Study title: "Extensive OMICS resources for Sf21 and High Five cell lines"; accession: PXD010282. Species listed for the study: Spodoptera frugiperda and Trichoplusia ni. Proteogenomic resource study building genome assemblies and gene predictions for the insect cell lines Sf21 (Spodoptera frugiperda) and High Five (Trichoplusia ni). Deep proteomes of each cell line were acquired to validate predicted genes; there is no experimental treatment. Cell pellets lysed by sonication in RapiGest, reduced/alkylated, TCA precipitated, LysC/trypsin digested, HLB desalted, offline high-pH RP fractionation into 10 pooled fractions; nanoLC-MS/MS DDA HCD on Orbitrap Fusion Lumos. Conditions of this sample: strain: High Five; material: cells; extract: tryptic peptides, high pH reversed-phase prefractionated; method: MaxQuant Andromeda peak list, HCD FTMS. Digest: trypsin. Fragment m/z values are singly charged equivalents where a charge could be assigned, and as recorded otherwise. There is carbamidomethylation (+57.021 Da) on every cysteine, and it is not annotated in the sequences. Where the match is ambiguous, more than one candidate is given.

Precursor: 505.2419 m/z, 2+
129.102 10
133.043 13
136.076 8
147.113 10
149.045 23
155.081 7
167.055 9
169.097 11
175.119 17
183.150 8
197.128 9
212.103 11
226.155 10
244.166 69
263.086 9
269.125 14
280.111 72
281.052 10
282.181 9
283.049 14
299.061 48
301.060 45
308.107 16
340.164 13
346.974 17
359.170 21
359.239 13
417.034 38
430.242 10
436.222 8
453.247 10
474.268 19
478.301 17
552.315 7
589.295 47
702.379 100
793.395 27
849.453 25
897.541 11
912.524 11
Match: CFLDDLAR
Confidence in the match: 0.99
Modified residues: only the fixed ones | Molecular formula: C43H68N12O14S | Matched intensity: 38% | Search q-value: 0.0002 | Protein match: Uncharacterized protein LOC113498993 (LOC113498993, A0A7E5W394) | Organism: Trichoplusia ni | Order not fixed by the main ion series: L6-A7
Marked peaks:
y6 702.379
a2 280.111
y5 589.295
y7 849.453
y4 474.268
y1 175.119
b2 308.107
y3 359.239
a1 133.043